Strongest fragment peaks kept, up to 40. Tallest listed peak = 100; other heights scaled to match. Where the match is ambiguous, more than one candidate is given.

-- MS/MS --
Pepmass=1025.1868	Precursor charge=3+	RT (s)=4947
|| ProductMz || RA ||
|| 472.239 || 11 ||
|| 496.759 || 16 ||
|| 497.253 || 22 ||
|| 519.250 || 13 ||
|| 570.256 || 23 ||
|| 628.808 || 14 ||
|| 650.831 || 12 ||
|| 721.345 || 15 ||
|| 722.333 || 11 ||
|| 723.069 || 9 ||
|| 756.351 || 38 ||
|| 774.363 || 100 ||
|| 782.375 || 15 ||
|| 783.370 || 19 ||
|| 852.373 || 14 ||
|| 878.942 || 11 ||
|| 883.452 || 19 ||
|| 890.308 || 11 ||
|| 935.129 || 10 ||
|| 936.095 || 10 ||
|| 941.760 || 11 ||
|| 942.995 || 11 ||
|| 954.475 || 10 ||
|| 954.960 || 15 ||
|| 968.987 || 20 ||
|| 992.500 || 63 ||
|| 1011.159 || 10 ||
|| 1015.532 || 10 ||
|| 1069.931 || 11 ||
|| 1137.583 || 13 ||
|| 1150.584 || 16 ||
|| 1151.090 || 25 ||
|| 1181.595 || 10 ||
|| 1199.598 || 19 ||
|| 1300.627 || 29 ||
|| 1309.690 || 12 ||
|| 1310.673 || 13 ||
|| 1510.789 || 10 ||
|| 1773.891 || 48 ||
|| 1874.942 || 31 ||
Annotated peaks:
782.375,y8
992.500,y10
496.759,y10++
1773.891,y17
1874.942,y18
1150.584,y23++
774.363,b8
1199.598,b13
1300.627,b14
1510.789,b16
878.942,y17-NH3++
570.256,b6-H2O
756.351,b8-H2O
1181.595,b13-H2O
472.239,internal-PTSSV
1151.090,y23++ isotope
ID: SNTPTSSVPSAAVTPLNESLQPLGDYGVGSK (prob. 60%); or something else (prob. 40%)

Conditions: The sample comes from Homo sapiens. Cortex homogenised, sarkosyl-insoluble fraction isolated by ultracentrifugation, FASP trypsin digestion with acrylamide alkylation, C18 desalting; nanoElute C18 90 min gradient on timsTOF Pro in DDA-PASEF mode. Recorded for this sample: material: cerebral cortex; clinical group: Alzheimer disease; extract: sarkosyl-insoluble fraction. The protein sample was treated with trypsin for digestion. Acquisition instrument: timsTOF Pro.